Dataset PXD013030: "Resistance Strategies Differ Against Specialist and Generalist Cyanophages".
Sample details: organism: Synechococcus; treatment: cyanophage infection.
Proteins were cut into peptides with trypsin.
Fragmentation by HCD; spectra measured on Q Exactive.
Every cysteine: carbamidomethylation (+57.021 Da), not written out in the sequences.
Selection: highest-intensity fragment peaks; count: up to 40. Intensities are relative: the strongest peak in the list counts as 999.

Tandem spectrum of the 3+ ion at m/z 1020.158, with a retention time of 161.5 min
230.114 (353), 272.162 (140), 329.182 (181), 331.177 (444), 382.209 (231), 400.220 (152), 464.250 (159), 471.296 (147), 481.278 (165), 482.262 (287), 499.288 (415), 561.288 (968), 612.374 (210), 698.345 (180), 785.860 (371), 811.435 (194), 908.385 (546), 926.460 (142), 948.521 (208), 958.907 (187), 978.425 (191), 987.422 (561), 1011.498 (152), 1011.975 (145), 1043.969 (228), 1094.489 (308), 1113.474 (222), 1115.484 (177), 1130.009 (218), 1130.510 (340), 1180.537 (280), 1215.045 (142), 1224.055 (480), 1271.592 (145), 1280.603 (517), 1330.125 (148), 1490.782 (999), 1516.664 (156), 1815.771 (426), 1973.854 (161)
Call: GLTQVLSTATLGTPSDAQEM(+15.99)DDLHPSTEK
ID confidence: 0.99
Other possibilities: none found
Modified residues: oxidation on M20
Share of listed intensity explained: 77%
Cleavages seen: 16 of 28
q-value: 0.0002
Fragment assignments: 561.288 = y5 | 698.345 = y6 | 811.435 = y7 | 926.460 = y8 | 1516.664 = y13 | 1815.771 = y16 | 908.385 = y16++ | 958.907 = y17++ | 1973.854 = y18 | 987.422 = y18++ | 1043.969 = y19++ | 1094.489 = y20++ | 1130.009 = y21++ | 1180.537 = y22++ | 1224.055 = y23++ | 1280.603 = y24++ | 1330.125 = y25++ | 272.162 = b3 | 400.220 = b4 | 499.288 = b5 | 612.374 = b6 | 978.425 = y18-H2O++ | 1011.975 = y19-CH4SO++ | 1215.045 = y23-H2O++ | 1271.592 = y24-H2O++ | 382.209 = b4-H2O | 481.278 = b5-H2O | 482.262 = b5-NH3 | 471.296 = a5 | 230.114 = TQ internal | 329.182 = TQV internal | 1130.510 = y21++ isotope